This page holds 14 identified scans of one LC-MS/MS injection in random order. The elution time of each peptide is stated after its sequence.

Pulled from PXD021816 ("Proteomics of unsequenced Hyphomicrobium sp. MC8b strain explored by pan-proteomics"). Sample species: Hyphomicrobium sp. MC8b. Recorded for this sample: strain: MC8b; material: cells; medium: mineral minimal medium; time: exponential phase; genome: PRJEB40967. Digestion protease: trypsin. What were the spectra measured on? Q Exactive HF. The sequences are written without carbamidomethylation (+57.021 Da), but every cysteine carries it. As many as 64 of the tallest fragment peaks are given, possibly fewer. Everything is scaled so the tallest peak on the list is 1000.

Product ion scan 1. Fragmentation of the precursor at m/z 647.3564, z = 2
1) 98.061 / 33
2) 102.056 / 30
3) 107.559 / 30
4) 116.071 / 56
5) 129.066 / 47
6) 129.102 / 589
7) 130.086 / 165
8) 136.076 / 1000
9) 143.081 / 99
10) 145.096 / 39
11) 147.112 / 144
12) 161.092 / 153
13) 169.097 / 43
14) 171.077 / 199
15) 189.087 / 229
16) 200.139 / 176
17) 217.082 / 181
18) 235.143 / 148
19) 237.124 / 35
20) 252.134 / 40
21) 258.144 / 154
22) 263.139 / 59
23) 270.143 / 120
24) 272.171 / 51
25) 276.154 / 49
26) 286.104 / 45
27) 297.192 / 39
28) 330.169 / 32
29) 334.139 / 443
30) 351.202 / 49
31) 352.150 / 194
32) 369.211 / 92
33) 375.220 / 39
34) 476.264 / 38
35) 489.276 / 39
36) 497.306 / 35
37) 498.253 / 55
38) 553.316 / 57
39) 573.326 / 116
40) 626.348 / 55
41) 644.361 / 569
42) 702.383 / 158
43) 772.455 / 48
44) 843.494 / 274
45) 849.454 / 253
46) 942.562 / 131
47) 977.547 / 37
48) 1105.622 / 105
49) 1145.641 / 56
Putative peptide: STYVAKPATVEK, 0.99
Assigned peaks: 147.11 [y1], 276.15 [y2], 375.22 [y3], 644.36 [y6], 772.46 [y7], 843.49 [y8], 942.56 [y9], 1105.62 [y10], 553.32 [y10 2+], 189.09 [b2], 352.15 [b3], 129.10 [y1-H2O], 130.09 [y1-NH3], 258.14 [y2-H2O], 626.35 [y6-H2O], 171.08 [b2-H2O], 334.14 [b3-H2O], 161.09 [a2], 169.10 [int(PA)], 200.14 [int(AK)], 235.14 [int(YV-CO)], 252.13 [int(PAT-H2O)], 263.14 [int(YV)], 270.14 [int(PAT)], 297.19 [int(AKP)], 369.21 [int(PATV)], 498.25 [int(PATVE)], 102.06 [Imm-E], 136.08 [Imm-Y]
RT (min): 15.7

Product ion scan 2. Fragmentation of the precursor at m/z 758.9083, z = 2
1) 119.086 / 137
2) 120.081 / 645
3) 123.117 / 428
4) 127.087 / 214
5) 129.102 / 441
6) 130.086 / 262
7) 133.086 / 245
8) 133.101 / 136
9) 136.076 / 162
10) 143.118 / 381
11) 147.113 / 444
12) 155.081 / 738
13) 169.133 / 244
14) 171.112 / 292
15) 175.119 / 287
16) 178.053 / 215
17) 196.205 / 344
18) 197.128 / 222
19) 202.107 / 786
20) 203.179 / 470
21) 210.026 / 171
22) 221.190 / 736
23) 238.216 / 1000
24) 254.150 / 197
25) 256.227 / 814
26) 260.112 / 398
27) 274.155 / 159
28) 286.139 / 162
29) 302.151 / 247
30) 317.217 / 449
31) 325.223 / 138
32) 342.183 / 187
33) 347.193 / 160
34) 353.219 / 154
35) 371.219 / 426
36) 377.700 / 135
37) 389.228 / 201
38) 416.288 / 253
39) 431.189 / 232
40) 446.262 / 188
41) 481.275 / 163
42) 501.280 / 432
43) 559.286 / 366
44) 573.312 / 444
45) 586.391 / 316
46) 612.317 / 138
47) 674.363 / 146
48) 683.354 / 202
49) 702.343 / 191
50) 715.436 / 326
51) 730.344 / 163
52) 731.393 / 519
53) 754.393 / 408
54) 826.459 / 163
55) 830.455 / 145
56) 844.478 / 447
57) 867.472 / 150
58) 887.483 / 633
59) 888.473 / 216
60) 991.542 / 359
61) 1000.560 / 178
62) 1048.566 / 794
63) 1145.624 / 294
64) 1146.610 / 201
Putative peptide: (pyro)-QFIPGFEEGLVGLK, 0.99
Assigned peaks: 147.11 [y1], 317.22 [y3], 416.29 [y4], 586.39 [y6], 715.44 [y7], 844.48 [y8], 991.54 [y9], 1048.57 [y10], 1145.62 [y11], 573.31 [y11 2+], 129.10 [y1-H2O], 130.09 [y1-NH3], 826.46 [y8-H2O], 302.15 [int(PGF)], 431.19 [int(PGFE)], 120.08 [Imm-F]
RT (min): 89.3

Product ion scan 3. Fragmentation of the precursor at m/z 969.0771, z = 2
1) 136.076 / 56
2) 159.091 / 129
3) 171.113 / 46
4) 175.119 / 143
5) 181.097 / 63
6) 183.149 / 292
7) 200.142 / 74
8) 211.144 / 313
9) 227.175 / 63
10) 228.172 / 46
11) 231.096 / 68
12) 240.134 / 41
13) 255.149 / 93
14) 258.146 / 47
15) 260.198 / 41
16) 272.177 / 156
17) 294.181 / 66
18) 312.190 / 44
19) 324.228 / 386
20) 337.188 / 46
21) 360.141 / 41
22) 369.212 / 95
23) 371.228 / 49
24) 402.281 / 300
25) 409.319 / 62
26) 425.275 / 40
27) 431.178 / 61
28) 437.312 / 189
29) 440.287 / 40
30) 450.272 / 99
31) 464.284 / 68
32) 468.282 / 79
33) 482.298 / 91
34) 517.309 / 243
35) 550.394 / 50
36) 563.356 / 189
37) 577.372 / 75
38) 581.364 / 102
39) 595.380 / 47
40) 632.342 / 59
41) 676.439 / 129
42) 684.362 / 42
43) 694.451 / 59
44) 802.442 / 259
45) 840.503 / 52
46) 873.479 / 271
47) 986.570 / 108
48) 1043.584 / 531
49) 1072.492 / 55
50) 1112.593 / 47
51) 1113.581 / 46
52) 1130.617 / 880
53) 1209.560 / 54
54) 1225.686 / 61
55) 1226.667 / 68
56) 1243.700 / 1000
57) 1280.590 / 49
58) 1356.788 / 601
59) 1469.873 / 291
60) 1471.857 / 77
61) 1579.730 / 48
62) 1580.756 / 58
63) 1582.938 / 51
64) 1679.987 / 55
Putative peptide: VGTPILILSGLAGIDDKVR, 0.99
Assigned peaks: 175.12 [y1], 402.28 [y3], 517.31 [y4], 632.34 [y5], 802.44 [y7], 873.48 [y8], 986.57 [y9], 1043.58 [y10], 1130.62 [y11], 1243.70 [y12], 1356.79 [y13], 1469.87 [y14], 1582.94 [y15], 1679.99 [y16], 840.50 [y16 2+], 258.15 [b3], 468.28 [b5], 581.36 [b6], 694.45 [b7], 1112.59 [y11-H2O], 1113.58 [y11-NH3], 1225.69 [y12-H2O], 1226.67 [y12-NH3], 240.13 [b3-H2O], 337.19 [b4-H2O], 450.27 [b5-H2O], 563.36 [b6-H2O], 676.44 [b7-H2O], 440.29 [a5], 171.11 [int(GL)], 183.15 [int(PI-CO)], 211.14 [int(PI)], 227.18 [int(IL)], 228.17 [int(KV)], 294.18 [int(TPI-H2O)], 312.19 [int(TPI)], 324.23 [int(PIL)], 369.21 [int(GTPI)], 371.23 [int(ILSG)], 425.28 [int(TPIL)], 437.31 [int(PILI)], 550.39 [int(PILIL)]
RT (min): 82.5

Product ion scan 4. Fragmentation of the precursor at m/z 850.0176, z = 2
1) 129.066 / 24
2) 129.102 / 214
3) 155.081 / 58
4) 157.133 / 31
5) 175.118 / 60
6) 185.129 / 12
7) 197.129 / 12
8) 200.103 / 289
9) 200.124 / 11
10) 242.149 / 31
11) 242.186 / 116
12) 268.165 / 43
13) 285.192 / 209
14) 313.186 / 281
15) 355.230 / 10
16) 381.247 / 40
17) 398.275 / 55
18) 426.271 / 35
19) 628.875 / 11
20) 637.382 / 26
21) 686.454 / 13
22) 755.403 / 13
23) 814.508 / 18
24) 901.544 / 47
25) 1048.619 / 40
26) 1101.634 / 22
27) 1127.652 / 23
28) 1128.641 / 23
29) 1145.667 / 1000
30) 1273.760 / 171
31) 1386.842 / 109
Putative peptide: GAAILKPFSQLTVVVR, 0.99
Assigned peaks: 175.12 [y1], 686.45 [y6], 814.51 [y7], 901.54 [y8], 1048.62 [y9], 1145.67 [y10], 1273.76 [y11], 637.38 [y11 2+], 1386.84 [y12], 129.07 [b2], 200.10 [b3], 313.19 [b4], 426.27 [b5], 1127.65 [y10-H2O], 1128.64 [y10-NH3], 628.88 [y11-NH3 2+], 285.19 [a4], 398.28 [a5], 157.13 [int(AI-CO)], 185.13 [int(AI)], 242.15 [int(QL)], 242.19 [int(LK)]
RT (min): 73.5

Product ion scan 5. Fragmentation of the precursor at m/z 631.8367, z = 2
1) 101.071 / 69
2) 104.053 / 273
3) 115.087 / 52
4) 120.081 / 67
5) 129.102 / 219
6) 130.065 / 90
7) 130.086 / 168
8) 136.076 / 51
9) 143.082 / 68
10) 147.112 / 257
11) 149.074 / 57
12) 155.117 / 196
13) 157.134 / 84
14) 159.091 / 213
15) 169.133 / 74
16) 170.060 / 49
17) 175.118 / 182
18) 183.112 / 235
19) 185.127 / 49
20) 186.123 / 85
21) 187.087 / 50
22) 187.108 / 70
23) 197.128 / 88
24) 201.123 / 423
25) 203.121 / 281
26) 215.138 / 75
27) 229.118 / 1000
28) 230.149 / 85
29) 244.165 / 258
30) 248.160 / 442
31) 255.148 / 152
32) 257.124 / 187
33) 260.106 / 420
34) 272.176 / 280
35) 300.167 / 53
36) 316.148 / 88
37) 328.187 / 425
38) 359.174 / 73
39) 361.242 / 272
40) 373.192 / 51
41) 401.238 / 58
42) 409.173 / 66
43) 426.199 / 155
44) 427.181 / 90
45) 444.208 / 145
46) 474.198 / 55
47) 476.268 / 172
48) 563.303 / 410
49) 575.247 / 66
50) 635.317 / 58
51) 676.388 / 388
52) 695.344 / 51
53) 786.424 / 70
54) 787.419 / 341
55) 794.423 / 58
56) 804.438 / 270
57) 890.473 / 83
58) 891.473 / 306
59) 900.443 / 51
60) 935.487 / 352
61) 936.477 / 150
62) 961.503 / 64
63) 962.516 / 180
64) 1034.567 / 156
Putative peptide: LDVMQISDITK, 0.99
Assigned peaks: 147.11 [y1], 248.16 [y2], 361.24 [y3], 476.27 [y4], 563.30 [y5], 676.39 [y6], 804.44 [y7], 935.49 [y8], 1034.57 [y9], 229.12 [b2], 328.19 [b3], 129.10 [y1-H2O], 130.09 [y1-NH3], 230.15 [y2-H2O], 786.42 [y7-H2O], 787.42 [y7-NH3], 201.12 [a2], 197.13 [int(IT-H2O)], 215.14 [int(IT)], 260.11 [int(MQ)], 316.15 [int(ISD)], 359.17 [int(VMQ)], 373.19 [int(MQI)], 444.21 [int(QISD)], 474.20 [int(DVMQ)], 101.07 [Imm-Q], 104.05 [Imm-M]
RT (min): 71.0

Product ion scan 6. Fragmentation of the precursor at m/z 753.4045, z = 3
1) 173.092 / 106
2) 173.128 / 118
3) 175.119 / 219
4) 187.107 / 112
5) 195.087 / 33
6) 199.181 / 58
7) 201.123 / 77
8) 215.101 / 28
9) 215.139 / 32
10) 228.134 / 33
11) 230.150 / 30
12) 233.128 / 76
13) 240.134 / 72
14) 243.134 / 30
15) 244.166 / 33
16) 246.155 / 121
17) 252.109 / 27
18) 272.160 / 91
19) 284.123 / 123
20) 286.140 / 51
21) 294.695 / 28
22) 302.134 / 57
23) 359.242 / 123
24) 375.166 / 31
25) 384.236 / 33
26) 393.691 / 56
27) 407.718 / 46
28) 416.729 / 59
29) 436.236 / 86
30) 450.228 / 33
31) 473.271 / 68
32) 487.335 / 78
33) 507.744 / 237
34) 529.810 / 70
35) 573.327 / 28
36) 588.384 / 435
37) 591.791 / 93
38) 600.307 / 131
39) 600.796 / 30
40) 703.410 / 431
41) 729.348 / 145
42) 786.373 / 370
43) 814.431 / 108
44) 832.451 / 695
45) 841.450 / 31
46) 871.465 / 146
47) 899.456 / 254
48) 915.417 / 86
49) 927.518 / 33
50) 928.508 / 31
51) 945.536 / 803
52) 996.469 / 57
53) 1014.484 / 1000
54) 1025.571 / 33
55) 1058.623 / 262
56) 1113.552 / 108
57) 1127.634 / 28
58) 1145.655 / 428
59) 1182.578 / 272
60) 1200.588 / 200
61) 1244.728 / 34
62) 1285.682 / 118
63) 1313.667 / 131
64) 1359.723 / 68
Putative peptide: VQRTDEGIDISLLEDSKLAR, 0.98
Assigned peaks: 175.12 [y1], 246.16 [y2], 359.24 [y3], 487.34 [y4], 1244.73 [y11], 228.13 [b2], 384.24 [b3], 600.31 [b5], 729.35 [b6], 786.37 [b7], 393.69 [b7 2+], 899.46 [b8], 450.23 [b8 2+], 1014.48 [b9], 507.74 [b9 2+], 996.47 [b9-H2O], 871.47 [a8], 286.14 [int(GID)]
RT (min): 61.5

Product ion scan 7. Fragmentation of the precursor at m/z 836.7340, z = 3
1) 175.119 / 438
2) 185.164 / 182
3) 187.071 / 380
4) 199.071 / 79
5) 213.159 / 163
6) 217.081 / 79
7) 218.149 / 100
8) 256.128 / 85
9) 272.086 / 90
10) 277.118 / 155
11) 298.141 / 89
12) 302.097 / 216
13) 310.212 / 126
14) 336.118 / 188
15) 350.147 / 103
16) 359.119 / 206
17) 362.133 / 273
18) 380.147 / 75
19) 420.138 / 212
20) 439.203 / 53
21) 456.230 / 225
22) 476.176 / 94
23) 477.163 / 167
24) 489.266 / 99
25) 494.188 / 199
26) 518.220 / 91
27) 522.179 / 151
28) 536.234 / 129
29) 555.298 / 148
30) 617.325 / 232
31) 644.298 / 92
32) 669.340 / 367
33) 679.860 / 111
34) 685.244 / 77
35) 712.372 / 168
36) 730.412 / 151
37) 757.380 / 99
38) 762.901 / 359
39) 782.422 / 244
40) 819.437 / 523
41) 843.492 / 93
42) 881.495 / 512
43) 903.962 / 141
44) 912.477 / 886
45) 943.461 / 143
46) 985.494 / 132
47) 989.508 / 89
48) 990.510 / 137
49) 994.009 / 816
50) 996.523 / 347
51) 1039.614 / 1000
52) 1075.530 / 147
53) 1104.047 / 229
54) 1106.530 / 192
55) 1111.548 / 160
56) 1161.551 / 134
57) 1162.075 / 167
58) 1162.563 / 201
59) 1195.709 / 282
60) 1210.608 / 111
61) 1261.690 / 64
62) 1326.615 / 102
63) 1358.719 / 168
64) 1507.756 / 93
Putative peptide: DADGYYWITGRVDDVINVSGHR, 0.99
Assigned peaks: 175.12 [y1], 456.23 [y4], 555.30 [y5], 669.34 [y6], 782.42 [y7], 881.50 [y8], 996.52 [y9], 1111.55 [y10], 1210.61 [y11], 712.37 [y13 2+], 762.90 [y14 2+], 819.44 [y15 2+], 912.48 [y16 2+], 994.01 [y17 2+], 1075.53 [y18 2+], 1104.05 [y19 2+], 187.07 [b2], 302.10 [b3], 359.12 [b4], 522.18 [b5], 685.24 [b6], 439.20 [y4-NH3], 1507.76 [y14-NH3], 903.96 [y16-NH3 2+], 985.49 [y17-NH3 2+], 494.19 [a5], 185.16 [int(VI-CO)], 213.16 [int(VI)], 336.12 [int(DGY)], 350.15 [int(YW)]
RT (min): 79.0

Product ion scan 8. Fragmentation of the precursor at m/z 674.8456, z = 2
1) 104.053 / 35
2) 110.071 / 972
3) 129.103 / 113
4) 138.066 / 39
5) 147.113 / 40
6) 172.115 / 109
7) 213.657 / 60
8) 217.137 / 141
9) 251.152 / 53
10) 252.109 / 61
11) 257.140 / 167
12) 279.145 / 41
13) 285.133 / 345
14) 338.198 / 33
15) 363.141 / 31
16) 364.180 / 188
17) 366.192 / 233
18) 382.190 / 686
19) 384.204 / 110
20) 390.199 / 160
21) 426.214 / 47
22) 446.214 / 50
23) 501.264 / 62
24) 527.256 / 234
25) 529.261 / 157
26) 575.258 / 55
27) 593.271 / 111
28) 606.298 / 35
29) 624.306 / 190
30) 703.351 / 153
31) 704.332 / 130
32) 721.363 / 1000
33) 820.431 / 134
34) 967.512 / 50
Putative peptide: MIHFVPPHNEK, 0.99
Assigned peaks: 147.11 [y1], 390.20 [y3], 527.26 [y4], 624.31 [y5], 721.36 [y6], 820.43 [y7], 382.19 [b3], 529.26 [b4], 129.10 [y1-H2O], 606.30 [y5-H2O], 703.35 [y6-H2O], 704.33 [y6-NH3], 364.18 [b3-H2O], 217.14 [a2], 501.26 [a4], 251.15 [int(IH)], 252.11 [int(HN)], 257.14 [int(HF-CO)], 285.13 [int(HF)], 384.20 [int(HFV)], 446.21 [int(PPHN)], 575.26 [int(PPHNE)], 104.05 [Imm-M], 110.07 [Imm-H]
RT (min): 25.2

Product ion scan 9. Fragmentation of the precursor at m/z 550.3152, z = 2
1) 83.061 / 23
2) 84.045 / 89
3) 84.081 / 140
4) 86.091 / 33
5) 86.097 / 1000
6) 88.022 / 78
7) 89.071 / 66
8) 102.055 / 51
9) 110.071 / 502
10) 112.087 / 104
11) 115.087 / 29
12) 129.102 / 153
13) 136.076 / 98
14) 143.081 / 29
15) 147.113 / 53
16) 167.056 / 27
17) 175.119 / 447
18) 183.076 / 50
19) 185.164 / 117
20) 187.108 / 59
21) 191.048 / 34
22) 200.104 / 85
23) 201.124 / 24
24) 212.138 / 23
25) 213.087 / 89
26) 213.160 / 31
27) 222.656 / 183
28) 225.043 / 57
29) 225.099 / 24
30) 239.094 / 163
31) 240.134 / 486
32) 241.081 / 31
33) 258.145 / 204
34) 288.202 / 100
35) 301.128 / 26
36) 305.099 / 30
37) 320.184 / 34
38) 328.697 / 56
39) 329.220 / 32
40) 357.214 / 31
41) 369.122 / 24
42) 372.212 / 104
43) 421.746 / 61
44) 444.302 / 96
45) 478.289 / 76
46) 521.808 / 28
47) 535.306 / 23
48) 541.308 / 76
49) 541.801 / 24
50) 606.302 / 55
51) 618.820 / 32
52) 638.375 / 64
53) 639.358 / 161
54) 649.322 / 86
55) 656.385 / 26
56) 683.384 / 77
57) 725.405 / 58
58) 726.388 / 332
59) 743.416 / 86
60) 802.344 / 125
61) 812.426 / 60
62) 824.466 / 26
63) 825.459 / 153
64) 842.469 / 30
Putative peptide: GSLVSPDRLR, 0.99
Assigned peaks: 175.12 [y1], 288.20 [y2], 444.30 [y3], 656.39 [y5], 328.70 [y5 2+], 743.42 [y6], 372.21 [y6 2+], 421.75 [y7 2+], 478.29 [y8 2+], 521.81 [y9 2+], 258.15 [b3], 357.21 [b4], 812.43 [b8], 638.38 [y5-H2O], 639.36 [y5-NH3], 320.18 [y5-NH3 2+], 725.41 [y6-H2O], 726.39 [y6-NH3], 824.47 [y7-H2O], 825.46 [y7-NH3], 240.13 [b3-H2O], 329.22 [a4], 541.80 [precursor-NH3 2+], 185.16 [int(LV-CO)], 187.11 [int(VS)], 201.12 [int(SL)], 213.09 [int(PD)], 213.16 [int(LV)], 86.10 [Imm-L/I], 112.09 [Imm-R-NH3]
RT (min): 29.3

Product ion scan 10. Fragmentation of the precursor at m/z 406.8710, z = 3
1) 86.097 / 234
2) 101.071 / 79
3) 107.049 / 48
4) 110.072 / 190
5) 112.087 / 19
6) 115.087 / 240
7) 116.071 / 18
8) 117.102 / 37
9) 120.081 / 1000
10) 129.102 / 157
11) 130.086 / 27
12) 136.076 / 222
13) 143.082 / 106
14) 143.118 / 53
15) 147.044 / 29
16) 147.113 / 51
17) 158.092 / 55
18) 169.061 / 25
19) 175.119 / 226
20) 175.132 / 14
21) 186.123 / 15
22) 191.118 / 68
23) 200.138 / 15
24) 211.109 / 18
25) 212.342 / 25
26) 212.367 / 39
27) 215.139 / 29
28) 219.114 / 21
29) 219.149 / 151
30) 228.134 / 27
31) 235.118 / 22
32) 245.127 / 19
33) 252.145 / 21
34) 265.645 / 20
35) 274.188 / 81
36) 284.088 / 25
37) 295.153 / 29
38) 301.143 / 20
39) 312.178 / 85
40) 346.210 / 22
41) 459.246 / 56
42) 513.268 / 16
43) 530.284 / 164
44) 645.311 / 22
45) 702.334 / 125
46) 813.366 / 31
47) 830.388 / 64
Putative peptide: AAFVQGDAFHR, 0.99
Assigned peaks: 175.12 [y1], 312.18 [y2], 459.25 [y3], 530.28 [y4], 265.65 [y4 2+], 645.31 [y5], 702.33 [y6], 830.39 [y7], 143.08 [b2], 158.09 [y1-NH3], 295.15 [y2-NH3], 813.37 [y7-NH3], 115.09 [a2], 191.12 [int(AF-CO)], 200.14 [int(VQ-CO)], 219.11 [int(AF)], 228.13 [int(VQ)], 101.07 [Imm-Q], 110.07 [Imm-H], 112.09 [Imm-R-NH3], 120.08 [Imm-F]
RT (min): 33.4

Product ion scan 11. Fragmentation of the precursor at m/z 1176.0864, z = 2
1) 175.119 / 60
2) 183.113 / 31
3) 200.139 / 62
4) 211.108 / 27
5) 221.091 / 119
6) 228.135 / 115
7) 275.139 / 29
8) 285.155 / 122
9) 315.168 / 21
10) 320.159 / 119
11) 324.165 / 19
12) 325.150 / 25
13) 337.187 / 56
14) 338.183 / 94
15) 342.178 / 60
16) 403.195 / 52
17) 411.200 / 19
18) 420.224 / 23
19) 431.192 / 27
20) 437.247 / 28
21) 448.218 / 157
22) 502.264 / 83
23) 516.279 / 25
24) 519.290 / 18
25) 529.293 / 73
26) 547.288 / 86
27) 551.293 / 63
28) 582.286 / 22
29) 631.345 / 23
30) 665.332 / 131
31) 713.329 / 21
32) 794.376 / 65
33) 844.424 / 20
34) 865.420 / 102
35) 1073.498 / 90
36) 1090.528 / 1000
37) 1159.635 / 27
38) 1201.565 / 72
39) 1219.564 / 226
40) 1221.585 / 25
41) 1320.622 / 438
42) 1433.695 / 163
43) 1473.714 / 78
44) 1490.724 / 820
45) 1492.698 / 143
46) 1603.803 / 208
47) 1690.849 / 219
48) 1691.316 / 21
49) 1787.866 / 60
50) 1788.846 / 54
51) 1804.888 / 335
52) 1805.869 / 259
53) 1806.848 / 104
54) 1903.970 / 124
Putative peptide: YGVQVNSLGLTEPQAENNVYR, 0.99
Assigned peaks: 175.12 [y1], 338.18 [y2], 437.25 [y3], 551.29 [y4], 665.33 [y5], 794.38 [y6], 865.42 [y7], 1090.53 [y9], 1219.56 [y10], 1320.62 [y11], 1433.70 [y12], 1490.72 [y13], 1603.80 [y14], 1690.85 [y15], 1804.89 [y16], 1903.97 [y17], 221.09 [b2], 320.16 [b3], 448.22 [b4], 547.29 [b5], 420.22 [y3-NH3], 1073.50 [y9-NH3], 1201.57 [y10-H2O], 1473.71 [y13-NH3], 1787.87 [y16-NH3], 431.19 [b4-NH3], 844.42 [b8-NH3], 519.29 [a5], 200.14 [int(VQ-CO)], 228.14 [int(VQ)], 285.16 [int(GVQ)], 315.17 [int(NSL)], 342.18 [int(QVN)]
RT (min): 66.8

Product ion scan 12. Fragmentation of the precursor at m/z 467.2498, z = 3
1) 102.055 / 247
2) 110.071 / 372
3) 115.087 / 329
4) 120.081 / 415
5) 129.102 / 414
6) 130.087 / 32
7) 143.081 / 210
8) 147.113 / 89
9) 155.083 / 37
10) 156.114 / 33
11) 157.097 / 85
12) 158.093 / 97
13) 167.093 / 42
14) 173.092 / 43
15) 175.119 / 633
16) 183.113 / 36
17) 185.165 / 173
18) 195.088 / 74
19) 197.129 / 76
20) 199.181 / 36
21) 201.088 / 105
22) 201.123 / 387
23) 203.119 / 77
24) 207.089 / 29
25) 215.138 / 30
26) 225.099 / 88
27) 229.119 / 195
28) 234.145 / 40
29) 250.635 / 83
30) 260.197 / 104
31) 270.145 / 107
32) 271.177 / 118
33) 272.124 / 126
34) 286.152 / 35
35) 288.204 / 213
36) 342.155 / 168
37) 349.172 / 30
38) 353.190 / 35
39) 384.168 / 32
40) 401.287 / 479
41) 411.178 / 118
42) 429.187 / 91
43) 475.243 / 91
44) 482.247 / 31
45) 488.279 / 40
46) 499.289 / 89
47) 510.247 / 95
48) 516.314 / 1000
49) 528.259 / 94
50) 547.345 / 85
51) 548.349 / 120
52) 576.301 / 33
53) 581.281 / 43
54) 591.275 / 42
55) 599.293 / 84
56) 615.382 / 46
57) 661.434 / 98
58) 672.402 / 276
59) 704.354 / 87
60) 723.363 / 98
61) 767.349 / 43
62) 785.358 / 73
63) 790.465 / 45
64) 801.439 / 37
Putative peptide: FGHSVAEGVDLIR, 0.99
Assigned peaks: 175.12 [y1], 288.20 [y2], 401.29 [y3], 516.31 [y4], 615.38 [y5], 672.40 [y6], 801.44 [y7], 342.16 [b3], 429.19 [b4], 528.26 [b5], 599.29 [b6], 785.36 [b8], 158.09 [y1-NH3], 271.18 [y2-NH3], 499.29 [y4-NH3], 411.18 [b4-H2O], 510.25 [b5-H2O], 581.28 [b6-H2O], 767.35 [b8-H2O], 129.10 [int(GV-CO)], 157.10 [int(GV)], 167.09 [int(GH-CO)], 173.09 [int(AE-CO)], 195.09 [int(GH)], 201.09 [int(AE)], 201.12 [int(DL-CO)], 207.09 [int(HS-H2O)], 225.10 [int(HS)], 229.12 [int(DL)], 272.12 [int(GVD)], 102.06 [Imm-E], 110.07 [Imm-H], 120.08 [Imm-F]
RT (min): 48.3

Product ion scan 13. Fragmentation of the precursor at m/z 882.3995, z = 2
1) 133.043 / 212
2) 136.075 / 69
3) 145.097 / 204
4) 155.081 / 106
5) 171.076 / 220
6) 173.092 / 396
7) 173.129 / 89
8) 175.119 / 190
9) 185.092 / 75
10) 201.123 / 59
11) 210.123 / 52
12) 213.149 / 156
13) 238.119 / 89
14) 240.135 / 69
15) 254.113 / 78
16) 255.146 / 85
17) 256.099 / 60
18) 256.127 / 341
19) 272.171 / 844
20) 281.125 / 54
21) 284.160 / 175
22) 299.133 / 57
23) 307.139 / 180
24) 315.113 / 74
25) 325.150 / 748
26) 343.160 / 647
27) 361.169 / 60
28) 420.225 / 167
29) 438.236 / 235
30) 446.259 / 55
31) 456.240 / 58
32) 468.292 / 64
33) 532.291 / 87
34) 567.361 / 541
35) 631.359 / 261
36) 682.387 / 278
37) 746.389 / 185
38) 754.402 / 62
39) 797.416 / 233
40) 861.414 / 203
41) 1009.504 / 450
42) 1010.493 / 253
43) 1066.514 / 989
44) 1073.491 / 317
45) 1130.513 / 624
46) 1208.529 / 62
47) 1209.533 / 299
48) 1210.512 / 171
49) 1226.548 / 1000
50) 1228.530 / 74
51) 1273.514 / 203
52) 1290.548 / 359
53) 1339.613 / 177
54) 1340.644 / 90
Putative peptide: ATTSICGPDDDVM(ox)IPR, 0.99
Assigned peaks: 175.12 [y1], 272.17 [y2], 532.29 [y4], 631.36 [y5], 746.39 [y6], 861.41 [y7], 1073.49 [y9], 1130.51 [y10], 1290.55 [y11], 173.09 [b2], 361.17 [b4], 255.15 [y2-NH3], 468.29 [y4-CH4SO], 567.36 [y5-CH4SO], 682.39 [y6-CH4SO], 797.42 [y7-CH4SO], 1066.51 [y10-CH4SO], 1226.55 [y11-CH4SO], 1273.51 [y11-NH3], 155.08 [b2-H2O], 256.13 [b3-H2O], 343.16 [b4-H2O], 456.24 [b5-H2O], 145.10 [a2], 173.13 [int(SI-CO)], 201.12 [int(SI)], 315.11 [int(CGP)], 133.04 [Imm-C(cam)]
RT (min): 51.8

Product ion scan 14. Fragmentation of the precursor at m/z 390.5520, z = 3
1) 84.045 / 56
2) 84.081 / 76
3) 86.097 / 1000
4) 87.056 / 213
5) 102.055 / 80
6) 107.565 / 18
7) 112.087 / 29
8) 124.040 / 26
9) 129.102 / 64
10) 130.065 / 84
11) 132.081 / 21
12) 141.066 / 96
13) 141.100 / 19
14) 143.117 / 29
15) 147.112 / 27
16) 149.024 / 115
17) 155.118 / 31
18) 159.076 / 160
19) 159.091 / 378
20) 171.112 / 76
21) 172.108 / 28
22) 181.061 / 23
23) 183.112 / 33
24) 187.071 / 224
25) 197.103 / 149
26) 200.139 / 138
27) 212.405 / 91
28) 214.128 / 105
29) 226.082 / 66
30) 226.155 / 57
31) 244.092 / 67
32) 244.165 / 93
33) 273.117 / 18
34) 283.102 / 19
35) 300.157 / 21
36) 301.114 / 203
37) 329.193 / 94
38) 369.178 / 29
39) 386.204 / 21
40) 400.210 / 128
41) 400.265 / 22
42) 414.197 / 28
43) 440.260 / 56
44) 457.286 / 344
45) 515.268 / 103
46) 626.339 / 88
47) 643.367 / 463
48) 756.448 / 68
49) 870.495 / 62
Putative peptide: LGENIWGRPK, 0.99
Assigned peaks: 147.11 [y1], 244.17 [y2], 400.27 [y3], 457.29 [y4], 643.37 [y5], 756.45 [y6], 870.50 [y7], 171.11 [b2], 300.16 [b3], 414.20 [b4], 129.10 [y1-H2O], 226.16 [y2-H2O], 440.26 [y4-NH3], 626.34 [y5-NH3], 143.12 [a2], 386.20 [a4], 159.08 [int(GE-CO)], 187.07 [int(GE)], 214.13 [int(GR)], 226.08 [int(EN-H2O)], 244.09 [int(EN)], 283.10 [int(GEN-H2O)], 301.11 [int(GEN)], 400.21 [int(WGR)], 84.05 [Imm-E-H2O], 84.08 [Imm-K-NH3], 86.10 [Imm-L/I], 87.06 [Imm-N], 102.06 [Imm-E], 112.09 [Imm-R-NH3], 159.09 [Imm-W]
RT (min): 37.2